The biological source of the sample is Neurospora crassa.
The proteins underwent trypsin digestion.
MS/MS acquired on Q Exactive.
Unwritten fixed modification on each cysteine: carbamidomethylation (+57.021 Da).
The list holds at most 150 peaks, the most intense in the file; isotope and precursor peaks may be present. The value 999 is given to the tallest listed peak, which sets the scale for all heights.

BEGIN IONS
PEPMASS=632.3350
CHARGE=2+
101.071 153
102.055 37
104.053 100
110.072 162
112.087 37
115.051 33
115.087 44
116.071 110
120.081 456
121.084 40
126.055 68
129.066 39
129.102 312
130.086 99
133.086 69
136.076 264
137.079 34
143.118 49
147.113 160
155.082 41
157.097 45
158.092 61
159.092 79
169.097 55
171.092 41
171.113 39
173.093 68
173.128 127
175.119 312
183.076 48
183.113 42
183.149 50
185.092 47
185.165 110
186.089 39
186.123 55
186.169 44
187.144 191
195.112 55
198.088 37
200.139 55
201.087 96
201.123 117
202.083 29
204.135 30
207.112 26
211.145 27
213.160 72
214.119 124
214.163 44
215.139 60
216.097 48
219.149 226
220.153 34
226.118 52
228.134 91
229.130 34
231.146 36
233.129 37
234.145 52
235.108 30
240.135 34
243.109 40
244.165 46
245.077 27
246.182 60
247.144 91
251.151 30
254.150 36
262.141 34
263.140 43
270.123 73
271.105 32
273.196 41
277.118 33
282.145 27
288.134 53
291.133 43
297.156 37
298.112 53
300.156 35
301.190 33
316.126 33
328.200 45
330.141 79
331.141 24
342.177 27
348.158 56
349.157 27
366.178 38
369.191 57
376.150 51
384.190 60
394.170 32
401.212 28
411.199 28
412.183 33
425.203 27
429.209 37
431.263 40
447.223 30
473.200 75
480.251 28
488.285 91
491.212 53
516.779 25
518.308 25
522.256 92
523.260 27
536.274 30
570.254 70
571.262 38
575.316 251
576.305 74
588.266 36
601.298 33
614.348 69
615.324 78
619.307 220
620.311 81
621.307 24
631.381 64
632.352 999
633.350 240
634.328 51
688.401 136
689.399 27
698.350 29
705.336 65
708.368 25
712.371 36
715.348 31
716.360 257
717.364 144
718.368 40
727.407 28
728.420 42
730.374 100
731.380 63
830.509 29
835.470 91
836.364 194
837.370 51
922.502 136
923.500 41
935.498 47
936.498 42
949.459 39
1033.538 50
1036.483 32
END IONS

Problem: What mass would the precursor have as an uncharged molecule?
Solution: A neutral mass of 1262.655 Da follows from (m/z − 1.00728) × 2.

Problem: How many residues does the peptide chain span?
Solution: It contains 13 residues.

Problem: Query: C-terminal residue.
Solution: Residue: lysine (K).

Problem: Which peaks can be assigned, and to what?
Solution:
y1 +K 147.113
y2 +V 246.182
y4 +GQ 431.263
y5 +G 488.285
y6 +S 575.316
y7 +I 688.401
y8 +F 835.470
y9 +S 922.502
b2 +GG 115.051
b3 +V 214.119
b4 +Q 342.177
b5 +S 429.209
y1-H2O 129.102
y1-NH3 130.086
y10-NH3 1033.538
y10-H2O++ 516.779
b5-H2O 411.199
b5-NH3 412.183
a3 186.123
int SGG 202.083
int GGQ 243.109
int SGGQ 330.141
imm Q 101.071
imm F 120.081
imm F M+1 121.084
int SGGQ M+1 331.141
y7 M+1 689.399
y9 M+1 923.500

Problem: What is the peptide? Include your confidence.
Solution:
* GGVQSFISGGQVK 99%

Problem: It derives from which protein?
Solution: Uncharacterized protein (NCU08541, Q7SBK9), residues 96 to 108.